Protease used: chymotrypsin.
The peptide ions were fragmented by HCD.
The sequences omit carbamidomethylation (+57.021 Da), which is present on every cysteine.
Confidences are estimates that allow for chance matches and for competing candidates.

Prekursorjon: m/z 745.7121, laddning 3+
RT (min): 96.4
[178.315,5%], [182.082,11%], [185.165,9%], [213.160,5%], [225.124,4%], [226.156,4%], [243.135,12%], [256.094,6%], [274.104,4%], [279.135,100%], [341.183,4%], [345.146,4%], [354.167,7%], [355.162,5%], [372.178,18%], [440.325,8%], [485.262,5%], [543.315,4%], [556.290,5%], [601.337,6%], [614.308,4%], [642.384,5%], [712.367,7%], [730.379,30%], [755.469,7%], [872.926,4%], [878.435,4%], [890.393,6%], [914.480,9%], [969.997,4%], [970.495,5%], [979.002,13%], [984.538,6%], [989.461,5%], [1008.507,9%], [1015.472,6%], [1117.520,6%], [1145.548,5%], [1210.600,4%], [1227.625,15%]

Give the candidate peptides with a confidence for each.
VIKVSDINDNEPKFLDEPY [secure]

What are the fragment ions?
182.082 (y1), 185.165 (a2), 213.160 (b2), 226.156 (int PK), 279.135 (y2), 440.325 (b4), 601.337 (int PKFLD), 642.384 (b6), 730.379 (int PKFLDE), 755.469 (b7), 914.480 (b16(2+)), 969.997 (b17-18(2+)), 970.495 (b17-17(2+)), 979.002 (b17(2+)), 984.538 (b9), 1008.507 (y8), 1210.600 (b11-17), 1227.625 (b11)

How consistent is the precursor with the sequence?
The calculated m/z is 745.7108, so the error is +1.7 ppm.

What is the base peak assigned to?
m/z 279.135 is labelled y2, which refers to the last 2 residues (PY), charge 1+.

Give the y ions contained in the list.
y1, y2 and y8.

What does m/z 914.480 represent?
The ion b16(2+) gives the peak at m/z 914.480; it corresponds to the first 16 residues (VIKVSDINDNEPKFLD), charge 2+.